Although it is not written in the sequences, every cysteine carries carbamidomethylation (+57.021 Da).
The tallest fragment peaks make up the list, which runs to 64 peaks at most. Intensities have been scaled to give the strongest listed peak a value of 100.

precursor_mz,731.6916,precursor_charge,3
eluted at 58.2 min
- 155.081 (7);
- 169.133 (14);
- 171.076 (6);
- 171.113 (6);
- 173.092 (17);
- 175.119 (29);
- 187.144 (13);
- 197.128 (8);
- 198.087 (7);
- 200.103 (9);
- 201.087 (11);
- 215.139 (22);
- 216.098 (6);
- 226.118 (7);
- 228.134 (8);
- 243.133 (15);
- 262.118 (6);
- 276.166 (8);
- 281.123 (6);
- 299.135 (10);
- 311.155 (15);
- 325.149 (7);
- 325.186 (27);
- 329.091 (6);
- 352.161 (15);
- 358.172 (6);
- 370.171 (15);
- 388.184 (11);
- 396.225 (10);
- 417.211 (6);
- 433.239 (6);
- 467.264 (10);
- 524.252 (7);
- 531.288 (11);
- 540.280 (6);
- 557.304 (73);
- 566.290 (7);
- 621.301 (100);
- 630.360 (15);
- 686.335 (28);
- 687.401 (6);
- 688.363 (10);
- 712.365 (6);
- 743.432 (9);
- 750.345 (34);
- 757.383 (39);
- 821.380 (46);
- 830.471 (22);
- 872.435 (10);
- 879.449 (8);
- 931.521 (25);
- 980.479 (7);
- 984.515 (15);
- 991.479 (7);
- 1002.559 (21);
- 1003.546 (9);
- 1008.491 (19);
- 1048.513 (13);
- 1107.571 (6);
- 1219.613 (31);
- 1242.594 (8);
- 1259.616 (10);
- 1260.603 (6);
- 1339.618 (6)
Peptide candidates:
1. AGSTAPVQAAGSFGGLAEPTM[Oxidation]TR 0.99
Modifications: oxidation on M21
Molecular formula: C92H149N27O33S
Precursor error: -0.1 ppm
Share of listed intensity explained: 57%
Bond coverage: 13 of 22
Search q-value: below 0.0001
Order not fixed by the main ion series: A1-S3, T4-A5, P6-Q8, G11-F13, T20-M21
Annotation: [(621.301, "y(5)+"), (557.304, "y(5)-CH4SO+"), (821.380, "y(7)+"), (757.383, "y(7)-CH4SO+"), (750.345, "y(6)+"), (175.119, "y(1)+"), (325.186, "int PVQ"), (370.171, "b(5)-H2O+"), (311.155, "y(5)++"), (984.515, "y(10)-CH4SO+"), (1048.513, "y(10)+"), (388.184, "b(5)+"), (396.225, "int APVQ"), (467.264, "int PVQAA"), (299.135, "b(4)-H2O+"), (1259.616, "b(15)+"), (200.103, "int AAG"), (276.166, "y(2)+"), (1242.594, "b(15)-NH3+"), (228.134, "int GGL"), (991.479, "y(9)+"), (980.479, "b(12)-H2O+"), (524.252, "y(4)+"), (198.087, "b(3)-H2O+"), (566.290, "b(7)-H2O+"), (216.098, "b(3)+"), (262.118, "int FGG"), (712.365, "b(8)+"), (1339.618, "y(13)+")]

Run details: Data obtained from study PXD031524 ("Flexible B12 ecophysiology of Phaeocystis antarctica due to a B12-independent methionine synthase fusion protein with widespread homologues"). Source species: Phaeocystis antarctica. Tryptic digests of culture proteins; trap and C18 reverse-phase nano-LC (140 min gradient) on a Q Exactive Orbitrap, data-dependent top-10 MS2, label-free. Digestion protease: trypsin. MS instrument: Q Exactive.